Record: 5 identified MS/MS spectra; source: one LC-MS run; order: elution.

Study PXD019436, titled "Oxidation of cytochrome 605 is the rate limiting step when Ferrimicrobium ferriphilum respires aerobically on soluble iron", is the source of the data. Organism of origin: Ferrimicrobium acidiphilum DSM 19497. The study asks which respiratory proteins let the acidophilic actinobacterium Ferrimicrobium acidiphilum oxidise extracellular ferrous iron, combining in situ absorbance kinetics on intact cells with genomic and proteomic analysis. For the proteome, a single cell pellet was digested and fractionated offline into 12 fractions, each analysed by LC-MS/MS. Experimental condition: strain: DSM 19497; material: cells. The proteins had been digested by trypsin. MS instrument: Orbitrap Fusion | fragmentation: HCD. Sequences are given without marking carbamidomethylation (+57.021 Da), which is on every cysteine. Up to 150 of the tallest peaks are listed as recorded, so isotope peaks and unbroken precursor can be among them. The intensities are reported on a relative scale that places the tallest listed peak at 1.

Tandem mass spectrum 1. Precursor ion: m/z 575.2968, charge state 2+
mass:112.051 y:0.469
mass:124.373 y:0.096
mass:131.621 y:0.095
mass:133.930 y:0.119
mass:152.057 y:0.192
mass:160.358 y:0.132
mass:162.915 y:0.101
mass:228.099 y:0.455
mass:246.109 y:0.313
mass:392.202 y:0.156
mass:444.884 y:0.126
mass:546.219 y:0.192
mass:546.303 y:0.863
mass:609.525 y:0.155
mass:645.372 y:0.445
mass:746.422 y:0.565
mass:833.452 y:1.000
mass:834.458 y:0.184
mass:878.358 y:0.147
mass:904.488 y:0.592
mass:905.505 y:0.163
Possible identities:
* SSAASTVGQVSR [90%]
Chemical formula: C45H80N16O19 | Explained intensity: 67% | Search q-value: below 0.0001 | Taxon: Ferrimicrobium acidiphilum | Order not shown by the fragments: S1-A3, G8-R12
Fragment assignments: 228.099: b3-H2O, 246.109: b3, 546.303: y5, 645.372: y6, 746.422: y7, 833.452: y8, 834.458: y8 M+1, 904.488: y9

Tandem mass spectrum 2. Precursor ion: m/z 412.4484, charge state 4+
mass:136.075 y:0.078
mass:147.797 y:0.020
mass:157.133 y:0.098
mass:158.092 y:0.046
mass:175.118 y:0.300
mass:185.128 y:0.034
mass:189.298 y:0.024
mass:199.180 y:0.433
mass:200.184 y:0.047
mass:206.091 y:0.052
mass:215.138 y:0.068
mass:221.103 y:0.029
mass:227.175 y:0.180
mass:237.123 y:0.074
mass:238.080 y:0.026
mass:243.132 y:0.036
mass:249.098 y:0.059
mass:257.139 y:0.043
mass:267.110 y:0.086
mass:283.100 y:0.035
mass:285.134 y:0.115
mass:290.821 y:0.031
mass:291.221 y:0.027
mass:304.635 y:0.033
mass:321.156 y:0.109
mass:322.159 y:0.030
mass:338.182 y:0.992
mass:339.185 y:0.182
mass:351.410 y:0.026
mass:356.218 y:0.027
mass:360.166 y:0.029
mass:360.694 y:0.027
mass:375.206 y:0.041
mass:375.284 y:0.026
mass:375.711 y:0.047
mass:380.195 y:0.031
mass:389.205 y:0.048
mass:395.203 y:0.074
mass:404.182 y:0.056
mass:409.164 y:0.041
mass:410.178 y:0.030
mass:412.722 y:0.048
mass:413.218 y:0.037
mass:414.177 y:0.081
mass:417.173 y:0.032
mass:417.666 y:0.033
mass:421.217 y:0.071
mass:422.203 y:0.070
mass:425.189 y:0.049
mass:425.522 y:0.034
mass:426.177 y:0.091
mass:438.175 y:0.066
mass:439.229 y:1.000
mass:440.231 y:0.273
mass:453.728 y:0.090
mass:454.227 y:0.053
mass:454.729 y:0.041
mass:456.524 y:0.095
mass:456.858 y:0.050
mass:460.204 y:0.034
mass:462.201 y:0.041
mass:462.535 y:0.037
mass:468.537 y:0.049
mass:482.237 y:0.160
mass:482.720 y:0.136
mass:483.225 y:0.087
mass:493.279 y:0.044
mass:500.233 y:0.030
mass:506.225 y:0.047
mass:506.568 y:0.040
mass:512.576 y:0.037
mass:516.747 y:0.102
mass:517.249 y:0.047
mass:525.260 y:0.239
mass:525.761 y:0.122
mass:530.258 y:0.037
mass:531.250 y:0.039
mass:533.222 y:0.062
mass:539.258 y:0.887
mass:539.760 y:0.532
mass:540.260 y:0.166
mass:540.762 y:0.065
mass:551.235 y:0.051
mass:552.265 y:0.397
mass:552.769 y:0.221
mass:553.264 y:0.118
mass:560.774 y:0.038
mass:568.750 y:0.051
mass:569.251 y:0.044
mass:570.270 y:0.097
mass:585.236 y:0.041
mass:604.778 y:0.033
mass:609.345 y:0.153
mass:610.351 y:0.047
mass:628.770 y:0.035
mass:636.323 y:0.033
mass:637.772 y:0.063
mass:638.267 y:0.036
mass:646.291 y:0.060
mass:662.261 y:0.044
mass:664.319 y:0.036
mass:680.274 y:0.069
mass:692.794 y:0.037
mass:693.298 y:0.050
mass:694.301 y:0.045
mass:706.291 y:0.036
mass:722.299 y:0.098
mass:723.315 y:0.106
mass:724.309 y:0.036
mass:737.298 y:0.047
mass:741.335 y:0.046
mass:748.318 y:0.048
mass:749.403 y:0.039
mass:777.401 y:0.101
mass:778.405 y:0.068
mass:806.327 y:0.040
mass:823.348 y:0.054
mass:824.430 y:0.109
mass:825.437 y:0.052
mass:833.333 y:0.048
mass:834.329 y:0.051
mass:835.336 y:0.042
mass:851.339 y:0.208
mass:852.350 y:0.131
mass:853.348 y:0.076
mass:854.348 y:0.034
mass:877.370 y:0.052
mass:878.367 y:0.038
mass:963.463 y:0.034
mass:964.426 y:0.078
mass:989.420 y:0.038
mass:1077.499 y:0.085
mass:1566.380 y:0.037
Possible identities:
* LLEHFHEGNMTYR [99%]
Chemical formula: C73H107N21O21S | Explained intensity: 62% | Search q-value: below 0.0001 | Taxon: Ferrimicrobium acidiphilum | Order not shown by the fragments: F5-H6
Fragment assignments: 136.075: imm(Y), 158.092: y1-NH3, 175.118: y1, 199.180: a2, 200.184: a2 M+1, 215.138: int. LE-CO, 227.175: b2, 243.132: int. LE, 249.098: int. EH-H2O, 257.139: int. HF-CO, 267.110: int. EH, 285.134: int. HF, 321.156: y2-NH3, 322.159: y2-NH3 M+1, 338.182: y2, 339.185: y2 M+1, 356.218: b3, 380.195: int. LEH, 389.205: b6^2, 414.177: int. EHF, 421.217: y3-H2O, 422.203: y3-NH3, 438.175: int. HEGN, 439.229: y3, 440.231: y3 M+1, 453.728: b7^2, 454.227: b7^2 M+1, 454.729: b7^2 M+2, 482.237: b8^2, 493.279: b4, 530.258: b9-H2O^2, 539.258: b9^2, 539.760: b9^2 M+1, 540.260: b9^2 M+2, 540.762: b9^2 M+3, 551.235: int. EHFH, 552.265: y4-H2O, 553.264: y4-H2O M+1, 568.750: y9-H2O^2, 569.251: y9-H2O^2 M+1, 570.270: y4, 604.778: b10^2, 637.772: y10-NH3^2, 638.267: y10-NH3^2 M+1, 646.291: y10^2, 724.309: y6-NH3, 741.335: y6, 749.403: a6, 777.401: b6, 778.405: b6 M+1, 963.463: b8, 989.420: y8-H2O

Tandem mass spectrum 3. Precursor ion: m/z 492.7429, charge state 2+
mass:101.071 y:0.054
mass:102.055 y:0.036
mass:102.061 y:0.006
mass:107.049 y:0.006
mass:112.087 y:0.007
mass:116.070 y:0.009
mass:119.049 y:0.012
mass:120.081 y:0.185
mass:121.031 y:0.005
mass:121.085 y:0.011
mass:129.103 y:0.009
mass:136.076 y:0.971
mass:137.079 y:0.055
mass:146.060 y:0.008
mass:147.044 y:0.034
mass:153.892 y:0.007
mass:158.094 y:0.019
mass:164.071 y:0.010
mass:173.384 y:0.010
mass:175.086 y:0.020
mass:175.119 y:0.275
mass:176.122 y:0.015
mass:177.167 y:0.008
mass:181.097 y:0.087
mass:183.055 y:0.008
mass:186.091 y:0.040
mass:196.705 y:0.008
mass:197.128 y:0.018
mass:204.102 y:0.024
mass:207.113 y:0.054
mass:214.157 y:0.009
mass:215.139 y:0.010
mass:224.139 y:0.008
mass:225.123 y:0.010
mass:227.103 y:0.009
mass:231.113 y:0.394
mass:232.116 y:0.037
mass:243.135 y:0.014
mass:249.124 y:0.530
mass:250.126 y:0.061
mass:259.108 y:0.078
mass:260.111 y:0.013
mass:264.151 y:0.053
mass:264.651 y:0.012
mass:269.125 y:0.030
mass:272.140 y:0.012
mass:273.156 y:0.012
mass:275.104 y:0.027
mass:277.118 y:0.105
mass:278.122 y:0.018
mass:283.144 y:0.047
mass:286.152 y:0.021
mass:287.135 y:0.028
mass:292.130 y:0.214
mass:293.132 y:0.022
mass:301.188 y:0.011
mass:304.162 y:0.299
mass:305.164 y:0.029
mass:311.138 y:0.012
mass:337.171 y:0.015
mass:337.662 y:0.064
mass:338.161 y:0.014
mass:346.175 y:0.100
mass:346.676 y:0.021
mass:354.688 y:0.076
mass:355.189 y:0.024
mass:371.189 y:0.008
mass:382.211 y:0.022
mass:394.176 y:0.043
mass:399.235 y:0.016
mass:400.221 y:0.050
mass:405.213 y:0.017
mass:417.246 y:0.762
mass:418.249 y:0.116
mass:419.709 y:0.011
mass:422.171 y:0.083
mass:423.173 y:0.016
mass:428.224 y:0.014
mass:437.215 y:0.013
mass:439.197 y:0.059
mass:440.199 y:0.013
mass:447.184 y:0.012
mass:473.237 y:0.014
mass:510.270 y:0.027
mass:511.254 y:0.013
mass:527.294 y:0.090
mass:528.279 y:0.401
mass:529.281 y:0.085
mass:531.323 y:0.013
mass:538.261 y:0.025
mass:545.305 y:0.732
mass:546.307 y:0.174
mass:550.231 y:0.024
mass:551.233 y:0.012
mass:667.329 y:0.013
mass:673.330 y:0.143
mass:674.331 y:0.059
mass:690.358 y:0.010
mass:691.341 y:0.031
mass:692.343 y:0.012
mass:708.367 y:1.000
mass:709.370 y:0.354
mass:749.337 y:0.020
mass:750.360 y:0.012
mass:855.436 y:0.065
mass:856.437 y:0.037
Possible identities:
* EFYQLER [99%]
Chemical formula: C45H65N11O14 | Explained intensity: 84% | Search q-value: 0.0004 | Taxon: Ferrimicrobium acidiphilum | Order not shown by the fragments: none
Fragment assignments: 101.071: imm(Q), 102.055: a1, 112.087: imm(R-NH3), 120.081: imm(F), 121.085: imm(F) M+1, 136.076: imm(Y), 137.079: imm(Y) M+1, 158.094: y1-NH3, 175.119: y1, 176.122: y1 M+1, 215.139: int. LE-CO, 225.123: int. LE-H2O, 243.135: int. LE, 249.124: a2, 250.126: a2 M+1, 259.108: b2-H2O, 260.111: b2-H2O M+1, 264.151: y4-H2O^2, 264.651: y4-H2O^2 M+1, 273.156: y4^2, 277.118: b2, 278.122: b2 M+1, 283.144: int. FY-CO, 286.152: y2-H2O, 287.135: y2-NH3, 292.130: int. YQ, 293.132: int. YQ M+1, 304.162: y2, 305.164: y2 M+1, 311.138: int. FY, 346.175: y5-NH3^2, 346.676: y5-NH3^2 M+1, 354.688: y5^2, 355.189: y5^2 M+1, 399.235: y3-H2O, 400.221: y3-NH3, 405.213: int. YQL, 417.246: y3, 418.249: y3 M+1, 419.709: y6-NH3^2, 422.171: b3-H2O, 423.173: b3-H2O M+1, 428.224: y6^2, 439.197: int. FYQ, 440.199: int. FYQ M+1, 527.294: y4-H2O, 528.279: y4-NH3, 529.281: y4-NH3 M+1, 545.305: y4, 546.307: y4 M+1, 550.231: b4-H2O, 551.233: b4-H2O M+1, 690.358: y5-H2O, 691.341: y5-NH3, 692.343: y5-NH3 M+1, 708.367: y5, 709.370: y5 M+1, 855.436: y6, 856.437: y6 M+1

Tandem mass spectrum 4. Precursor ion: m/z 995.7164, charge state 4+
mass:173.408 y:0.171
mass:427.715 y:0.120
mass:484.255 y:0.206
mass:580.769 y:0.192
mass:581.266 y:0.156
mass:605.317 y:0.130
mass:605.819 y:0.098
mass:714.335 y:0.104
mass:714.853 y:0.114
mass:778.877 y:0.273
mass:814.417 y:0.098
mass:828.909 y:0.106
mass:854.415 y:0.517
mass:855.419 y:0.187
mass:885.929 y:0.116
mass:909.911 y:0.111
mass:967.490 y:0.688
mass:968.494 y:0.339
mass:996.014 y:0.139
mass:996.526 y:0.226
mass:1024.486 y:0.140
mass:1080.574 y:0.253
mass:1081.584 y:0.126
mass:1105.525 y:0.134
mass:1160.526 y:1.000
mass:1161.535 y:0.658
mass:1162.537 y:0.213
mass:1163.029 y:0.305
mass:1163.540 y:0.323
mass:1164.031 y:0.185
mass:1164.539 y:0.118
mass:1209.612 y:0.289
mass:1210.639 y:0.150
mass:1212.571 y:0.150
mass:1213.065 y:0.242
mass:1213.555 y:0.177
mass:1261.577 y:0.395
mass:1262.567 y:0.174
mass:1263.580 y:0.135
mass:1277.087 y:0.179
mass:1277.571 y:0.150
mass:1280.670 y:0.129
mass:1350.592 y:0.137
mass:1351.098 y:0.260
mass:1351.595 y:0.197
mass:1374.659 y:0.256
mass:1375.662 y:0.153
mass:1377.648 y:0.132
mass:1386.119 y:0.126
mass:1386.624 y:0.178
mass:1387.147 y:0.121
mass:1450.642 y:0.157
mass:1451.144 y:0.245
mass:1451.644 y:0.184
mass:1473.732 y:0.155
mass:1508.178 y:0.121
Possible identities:
* IGHFAEAQILEAM(+15.99)EVDYIDESEVLTPADESYHVDK [90%]
Chemical formula: C175H263N41O63S | Explained intensity: 74% | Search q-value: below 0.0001 | Taxon: Ferrimicrobium acidiphilum | Order not shown by the fragments: I1-Q8, V15-D16, Y17-D19, E20-E22, P26-K35
Fragment assignments: 427.715: b8^2, 484.255: b9^2, 580.769: y10^2, 581.266: y10^2 M+1, 605.317: b11^2, 605.819: b11^2 M+1, 778.877: b14^2, 854.415: b8, 855.419: b8 M+1, 885.929: b16^2, 909.911: y16^2, 967.490: b9, 968.494: b9 M+1, 1080.574: b10, 1081.584: b10 M+1, 1105.525: y19^2, 1160.526: y10, 1161.535: y10 M+1, 1162.537: y10 M+2, 1209.612: b11, 1212.571: y21^2, 1213.065: y21^2 M+1, 1261.577: y11, 1277.087: y22^2, 1280.670: b12, 1350.592: y23^2, 1351.098: y23^2 M+1, 1351.595: y23^2 M+2, 1374.659: y12, 1375.662: y12 M+1, 1386.119: y24^2, 1386.624: y24^2 M+1, 1450.642: y25^2, 1451.144: y25^2 M+1, 1451.644: y25^2 M+2, 1473.732: y13

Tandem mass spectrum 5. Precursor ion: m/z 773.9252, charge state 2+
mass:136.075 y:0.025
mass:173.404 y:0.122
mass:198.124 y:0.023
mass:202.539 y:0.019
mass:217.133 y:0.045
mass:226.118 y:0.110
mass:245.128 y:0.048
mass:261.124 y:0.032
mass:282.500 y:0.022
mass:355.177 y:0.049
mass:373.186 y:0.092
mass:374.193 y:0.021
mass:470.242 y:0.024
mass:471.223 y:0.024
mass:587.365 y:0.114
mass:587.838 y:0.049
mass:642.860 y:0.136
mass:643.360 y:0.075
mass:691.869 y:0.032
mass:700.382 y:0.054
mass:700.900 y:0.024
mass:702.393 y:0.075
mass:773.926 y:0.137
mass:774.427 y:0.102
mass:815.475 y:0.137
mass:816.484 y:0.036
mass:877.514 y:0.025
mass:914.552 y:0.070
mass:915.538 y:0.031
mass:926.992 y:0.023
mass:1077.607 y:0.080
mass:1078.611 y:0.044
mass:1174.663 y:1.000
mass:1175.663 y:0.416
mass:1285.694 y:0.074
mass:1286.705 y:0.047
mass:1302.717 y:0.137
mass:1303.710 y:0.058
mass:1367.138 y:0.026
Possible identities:
* FPQPYVLDILWR [99%]
Chemical formula: C77H111N17O17 | Explained intensity: 90% | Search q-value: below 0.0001 | Taxon: Ferrimicrobium acidiphilum | Order not shown by the fragments: I9-R12
Fragment assignments: 136.075: imm(Y), 198.124: int. PQ-CO, 217.133: a2, 226.118: int. PQ, 245.128: b2, 261.124: int. PY, 355.177: b3-H2O, 373.186: b3, 374.193: b3 M+1, 470.242: b4, 587.365: y4, 587.838: y9^2, 642.860: y10-H2O^2, 643.360: y10-H2O^2 M+1, 700.382: y11^2, 702.393: y5, 773.926: precursor^2, 774.427: precursor^2 M+1, 815.475: y6, 816.484: y6 M+1, 914.552: y7, 1077.607: y8, 1078.611: y8 M+1, 1174.663: y9, 1175.663: y9 M+1, 1285.694: y10-NH3, 1286.705: y10-NH3 M+1, 1302.717: y10, 1303.710: y10 M+1